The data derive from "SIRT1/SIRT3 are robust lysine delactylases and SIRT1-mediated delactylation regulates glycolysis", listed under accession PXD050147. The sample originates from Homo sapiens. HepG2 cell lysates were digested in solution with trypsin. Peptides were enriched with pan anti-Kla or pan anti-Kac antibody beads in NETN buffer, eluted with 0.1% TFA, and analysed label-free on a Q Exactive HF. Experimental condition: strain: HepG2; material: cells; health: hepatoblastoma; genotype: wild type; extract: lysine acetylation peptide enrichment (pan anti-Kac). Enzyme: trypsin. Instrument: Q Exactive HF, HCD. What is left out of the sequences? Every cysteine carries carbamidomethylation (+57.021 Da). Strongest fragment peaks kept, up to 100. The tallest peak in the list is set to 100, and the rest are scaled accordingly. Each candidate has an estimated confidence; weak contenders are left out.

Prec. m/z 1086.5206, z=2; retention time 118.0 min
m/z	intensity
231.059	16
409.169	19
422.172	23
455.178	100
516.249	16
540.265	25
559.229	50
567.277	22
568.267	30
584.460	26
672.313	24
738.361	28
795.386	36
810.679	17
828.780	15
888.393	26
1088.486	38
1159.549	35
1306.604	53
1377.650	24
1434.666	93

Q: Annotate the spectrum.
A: 231.059: internal-DD; 422.172: y3; 455.178: b4; 540.265: a5; 559.229: y4; 568.267: b5; 672.313: y5; 738.361: b6; 795.386: b7; 888.393: y7; 1088.486: y9; 1159.549: y10; 1306.604: y11; 1377.650: y12; 1434.666: y13

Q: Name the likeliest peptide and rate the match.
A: [Gln->pyro-Glu]-QLDDLK[Acetyl]GAFASLSELHCDK (confident, 99%)

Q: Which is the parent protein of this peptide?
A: Hemoglobin fetal subunit beta (P02081, Bos taurus), residues 76 to 94.

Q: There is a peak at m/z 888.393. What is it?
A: At m/z 888.393: y7, corresponding to the last 7 residues (SELHCDK), charge 1+.